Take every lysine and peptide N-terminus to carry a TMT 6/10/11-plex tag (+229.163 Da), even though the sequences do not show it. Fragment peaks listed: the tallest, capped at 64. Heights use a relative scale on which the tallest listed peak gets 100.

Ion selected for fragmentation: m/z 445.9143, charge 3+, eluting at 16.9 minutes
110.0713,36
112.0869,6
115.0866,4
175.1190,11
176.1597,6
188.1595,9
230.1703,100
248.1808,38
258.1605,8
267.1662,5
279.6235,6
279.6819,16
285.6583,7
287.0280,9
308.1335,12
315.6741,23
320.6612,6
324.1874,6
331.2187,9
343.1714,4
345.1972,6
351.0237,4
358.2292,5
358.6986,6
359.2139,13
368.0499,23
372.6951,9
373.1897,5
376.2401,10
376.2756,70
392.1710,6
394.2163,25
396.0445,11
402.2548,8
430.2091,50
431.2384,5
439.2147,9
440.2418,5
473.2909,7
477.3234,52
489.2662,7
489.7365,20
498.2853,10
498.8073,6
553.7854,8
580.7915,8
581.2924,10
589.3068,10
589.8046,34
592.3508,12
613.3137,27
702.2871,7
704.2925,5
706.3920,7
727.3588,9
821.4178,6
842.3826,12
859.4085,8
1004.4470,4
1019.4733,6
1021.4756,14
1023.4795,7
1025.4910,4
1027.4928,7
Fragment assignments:
y1 376.2756
y2 477.3234
y3 592.3508
y4 706.3920
y5 821.4178
y6 2+ 489.2662
b1 359.2139
b2 2+ 258.1605
b3 2+ 315.6741
b4 2+ 372.6951
b5 859.4085
b5 2+ 430.2091
b2-NH3 498.2853
b3-NH3 613.3137
b4-NH3 727.3588
b5-NH3 842.3826
a1 331.2187
p-NH3 3+ 440.2418
Imm-R-NH3 112.0869
cleaved tag 230.1703
Interpretation: ERDNDTK, firm, 99%
Modifications: only the fixed ones
Formula: C49[13C]8H96N14[15N]2O20
Intensity explained: 49%
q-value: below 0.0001
Protein match: Mediator of DNA damage checkpoint protein 1 (MDC1, Q14676)
Residues: 267-273
Protein's organism: Homo sapiens
Measured neutral mass: 1334.721 Da
Stretches of unproven order: none

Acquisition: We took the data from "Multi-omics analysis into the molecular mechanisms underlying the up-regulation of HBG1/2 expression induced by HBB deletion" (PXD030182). This sample is of Homo sapiens origin. The sample: strain: HUDEP2; material: cells; mixed conditions: wild type and HBB knockout. Digestion was done with trypsin. MS/MS on LTQ Orbitrap, fragmentation by HCD.